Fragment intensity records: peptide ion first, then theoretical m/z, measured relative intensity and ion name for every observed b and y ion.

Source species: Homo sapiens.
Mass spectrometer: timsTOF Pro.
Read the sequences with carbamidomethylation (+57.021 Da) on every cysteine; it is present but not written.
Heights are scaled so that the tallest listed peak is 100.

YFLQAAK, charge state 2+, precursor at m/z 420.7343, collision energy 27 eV
1) 289.187/59 "y3"
2) 311.139/30 "b2"
3) 417.246/35 "y4"
4) 530.330/100 "y5"
5) 677.398/30 "y6"

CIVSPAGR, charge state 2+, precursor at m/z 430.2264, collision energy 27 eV
1) 232.140/40 "y2"
2) 274.122/45 "b2"
3) 373.190/17 "b3"
4) 400.230/53 "y4"
5) 487.262/100 "y5"
6) 586.331/43 "y6"
7) 628.312/37 "b6"
8) 699.415/8 "y7"

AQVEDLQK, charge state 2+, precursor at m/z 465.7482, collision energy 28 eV
1) 200.103/43 "b2"
2) 275.171/96 "y2"
3) 503.282/24 "y4"
4) 543.241/77 "b5"
5) 632.325/29 "y5"
6) 656.325/47 "b6"
7) 731.393/100 "y6"
8) 859.452/72 "y7"

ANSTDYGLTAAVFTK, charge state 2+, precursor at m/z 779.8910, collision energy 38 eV
1) 273.119/86 "b3"
2) 395.229/71 "y3"
3) 489.194/43 "b5"
4) 494.297/55 "y4"
5) 565.334/100 "y5"
6) 636.372/53 "y6"
7) 652.257/57 "b6"
8) 737.419/84 "y7"
9) 822.363/44 "b8"
10) 850.503/72 "y8"
11) 907.525/55 "y9"
12) 1070.588/48 "y10"
13) 1185.615/24 "y11"
14) 1373.695/50 "y13"

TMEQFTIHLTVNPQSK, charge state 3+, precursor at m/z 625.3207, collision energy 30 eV
1) 362.138/53 "b3"
2) 459.256/39 "y4"
3) 672.367/51 "y6"
4) 692.883/52 "y12^2"
5) 756.912/68 "y13^2"
6) 773.415/52 "y7"
7) 821.433/100 "y14^2"
8) 886.499/57 "y8"
9) 886.954/83 "y15^2"
10) 1023.558/27 "y9"
11) 1136.642/6 "y10"
12) 1384.758/7 "y12"

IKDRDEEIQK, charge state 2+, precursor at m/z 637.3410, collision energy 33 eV
1) 275.171/65 "y2"
2) 388.255/32 "y3"
3) 513.314/47 "b4"
4) 517.298/25 "y4"
5) 628.341/41 "b5"
6) 646.341/68 "y5"
7) 757.384/42 "b6"
8) 761.368/37 "y6"
9) 886.427/100 "b7"
10) 917.469/53 "y7"
11) 999.511/35 "b8"
12) 1032.496/28 "y8"
13) 1127.569/34 "b9"

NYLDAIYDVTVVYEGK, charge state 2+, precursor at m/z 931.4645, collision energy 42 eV
1) 278.114/66 "b2"
2) 391.198/82 "b3"
3) 496.240/50 "y4"
4) 506.225/90 "b4"
5) 577.262/83 "b5"
6) 595.309/70 "y5"
7) 690.346/83 "b6"
8) 694.377/100 "y6"
9) 795.425/18 "y7"
10) 1009.520/100 "y9"
11) 1172.583/38 "y10"
12) 1285.667/52 "y11"

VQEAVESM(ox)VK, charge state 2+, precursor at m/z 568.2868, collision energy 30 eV
1) 228.134/47 "b2"
2) 357.177/57 "b3"
3) 480.249/46 "y4"
4) 527.282/88 "b5"
5) 609.291/78 "y5"
6) 708.360/89 "y6"
7) 779.397/55 "y7"
8) 908.439/100 "y8"

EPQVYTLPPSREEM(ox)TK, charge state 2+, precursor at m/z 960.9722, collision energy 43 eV
1) 355.161/100 "b3"
2) 617.293/49 "b5"
3) 718.341/39 "b6"
4) 1090.520/94 "y9"
5) 1304.651/43 "y11"
6) 1467.715/48 "y12"

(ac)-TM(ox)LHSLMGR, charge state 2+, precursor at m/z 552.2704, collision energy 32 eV
1) 363.181/100 "y3"
2) 404.185/84 "b3"
3) 476.265/75 "y4"
4) 541.244/56 "b4"
5) 563.297/81 "y5"
6) 628.276/28 "b5"
7) 700.356/63 "y6"
8) 741.360/63 "b6"
9) 929.422/68 "b8"

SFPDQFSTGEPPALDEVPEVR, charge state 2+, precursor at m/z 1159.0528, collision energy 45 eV
1) 274.187/34 "y2"
2) 447.187/86 "b4"
3) 500.283/100 "y4"
4) 722.314/60 "b6"
5) 728.394/54 "y6"
6) 910.394/7 "b8"
7) 1027.542/77 "y9"
8) 1096.458/32 "b10"
9) 1124.595/75 "y10"
10) 1221.647/63 "y11"
11) 1350.690/16 "y12"
12) 1595.791/61 "y15"